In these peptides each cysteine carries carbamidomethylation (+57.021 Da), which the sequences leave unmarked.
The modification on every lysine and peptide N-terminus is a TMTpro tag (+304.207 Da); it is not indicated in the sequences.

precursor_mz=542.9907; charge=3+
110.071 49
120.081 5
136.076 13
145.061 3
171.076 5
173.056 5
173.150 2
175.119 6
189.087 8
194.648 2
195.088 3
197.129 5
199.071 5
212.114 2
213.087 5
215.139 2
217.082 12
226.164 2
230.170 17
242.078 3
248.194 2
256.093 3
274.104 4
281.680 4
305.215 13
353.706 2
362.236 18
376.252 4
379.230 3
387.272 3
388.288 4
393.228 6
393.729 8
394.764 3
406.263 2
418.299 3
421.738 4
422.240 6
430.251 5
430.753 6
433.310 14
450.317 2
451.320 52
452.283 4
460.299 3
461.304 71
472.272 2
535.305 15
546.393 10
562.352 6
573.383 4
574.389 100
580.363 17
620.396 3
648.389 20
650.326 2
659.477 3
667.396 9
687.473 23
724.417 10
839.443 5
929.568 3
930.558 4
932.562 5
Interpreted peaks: {"y1": 451.320, "y1++": 226.164, "y2": 580.363, "y3": 667.396, "y4": 724.417, "y5": 839.443, "b1": 362.236, "b2": 461.304, "b3": 574.389, "b4": 687.473, "y2-H2O": 562.352, "y2-H2O++": 281.680, "y4-H2O++": 353.706, "a2": 433.310, "a3": 546.393, "a4": 659.477, "GS internal": 145.061, "DG internal": 173.056, "TD-CO internal": 189.087, "LT-H2O internal": 197.129, "TD-H2O internal": 199.071, "LT internal": 215.139, "TD internal": 217.082, "TDG-H2O internal": 256.093, "TDG internal": 274.104, "whole tag": 305.215}
Candidate sequences:
- GVLLTDGSEK [99%]
PTMs: only the fixed ones | Molecular formula: C59[13C]14H125N13[15N]4O23 | Theoretical neutral mass: 1625.9485 Da | Intensity explained: 63% | Bonds covered: 9 of 9 | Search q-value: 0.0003 | Source protein: SWI/SNF-related matrix-associated actin-dependent regulator of chromatin subfamily A member 4 (SMARCA4, P51532) | Location: 1015-1024

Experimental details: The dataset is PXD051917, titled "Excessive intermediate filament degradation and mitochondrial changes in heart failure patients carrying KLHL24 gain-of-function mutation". The biological source of the sample is Homo sapiens. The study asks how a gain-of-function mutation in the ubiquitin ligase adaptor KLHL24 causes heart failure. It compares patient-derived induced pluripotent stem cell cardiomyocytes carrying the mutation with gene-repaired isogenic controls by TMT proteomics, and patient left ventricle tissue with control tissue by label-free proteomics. Protein digestion was performed with trypsin. The measurements used Orbitrap Exploris 480 as the mass spectrometer and HCD for fragmentation.